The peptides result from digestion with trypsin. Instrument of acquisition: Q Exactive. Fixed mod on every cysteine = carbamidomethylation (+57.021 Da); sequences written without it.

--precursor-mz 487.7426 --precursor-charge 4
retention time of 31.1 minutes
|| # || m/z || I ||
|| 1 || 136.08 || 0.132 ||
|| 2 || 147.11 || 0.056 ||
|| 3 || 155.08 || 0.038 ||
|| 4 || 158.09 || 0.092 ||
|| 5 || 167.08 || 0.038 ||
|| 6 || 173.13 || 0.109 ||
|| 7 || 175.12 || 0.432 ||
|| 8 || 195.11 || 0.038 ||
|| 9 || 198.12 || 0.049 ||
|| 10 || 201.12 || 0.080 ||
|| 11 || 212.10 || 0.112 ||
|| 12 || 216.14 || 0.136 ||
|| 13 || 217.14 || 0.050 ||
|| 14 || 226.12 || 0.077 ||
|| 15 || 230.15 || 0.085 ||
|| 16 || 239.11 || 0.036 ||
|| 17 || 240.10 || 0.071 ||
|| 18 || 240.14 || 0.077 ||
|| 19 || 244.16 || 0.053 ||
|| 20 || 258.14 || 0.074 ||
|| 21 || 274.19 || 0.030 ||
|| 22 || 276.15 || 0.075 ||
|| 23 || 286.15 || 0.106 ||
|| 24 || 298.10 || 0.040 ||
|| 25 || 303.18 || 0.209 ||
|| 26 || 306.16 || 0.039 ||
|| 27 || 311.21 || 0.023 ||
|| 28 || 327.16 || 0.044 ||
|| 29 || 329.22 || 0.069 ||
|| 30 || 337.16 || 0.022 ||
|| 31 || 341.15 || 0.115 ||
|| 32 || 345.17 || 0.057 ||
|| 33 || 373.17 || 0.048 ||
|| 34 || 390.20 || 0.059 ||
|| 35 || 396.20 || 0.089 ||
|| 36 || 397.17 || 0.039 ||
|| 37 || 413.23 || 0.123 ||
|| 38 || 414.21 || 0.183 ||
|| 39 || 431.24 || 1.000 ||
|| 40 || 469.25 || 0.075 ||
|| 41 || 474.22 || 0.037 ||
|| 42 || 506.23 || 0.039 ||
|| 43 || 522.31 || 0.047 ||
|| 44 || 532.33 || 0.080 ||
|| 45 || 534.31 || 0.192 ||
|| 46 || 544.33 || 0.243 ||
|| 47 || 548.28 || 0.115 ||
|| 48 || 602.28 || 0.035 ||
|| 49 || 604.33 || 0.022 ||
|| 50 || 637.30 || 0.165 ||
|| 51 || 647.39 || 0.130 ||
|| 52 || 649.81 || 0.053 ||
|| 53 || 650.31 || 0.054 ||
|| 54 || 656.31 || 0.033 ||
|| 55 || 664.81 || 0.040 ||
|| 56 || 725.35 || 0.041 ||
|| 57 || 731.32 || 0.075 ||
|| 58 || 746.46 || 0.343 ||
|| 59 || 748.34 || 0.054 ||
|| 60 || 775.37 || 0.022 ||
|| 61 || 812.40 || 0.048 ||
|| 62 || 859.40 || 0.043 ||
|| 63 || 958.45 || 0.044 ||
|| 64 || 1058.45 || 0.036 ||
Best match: SKEEQEKVEADMIQQR
Conf.: 0.99
Modifications: none
Theoretical neutral mass: 1946.9368 Da
Intensity explained: 51%
Backbone bonds with an ion: 10 of 15
Precursor neutral mass: 1946.941 Da
Stretches of unproven order: S1-K2, K7-D11
Ion assignments:
ion	m/z
y1-NH3	158.09
y1	175.12
b2-H2O	198.12
b2	216.14
internal KE-CO	230.15
internal KE-H2O	240.14
internal KE	258.14
y2-NH3	286.15
y2	303.18
b3-H2O	327.16
b3	345.17
y3-H2O	413.23
y3-NH3	414.21
y3	431.24
b4	474.22
y4	544.33
b5	602.28
b11^2	637.30
b6	731.32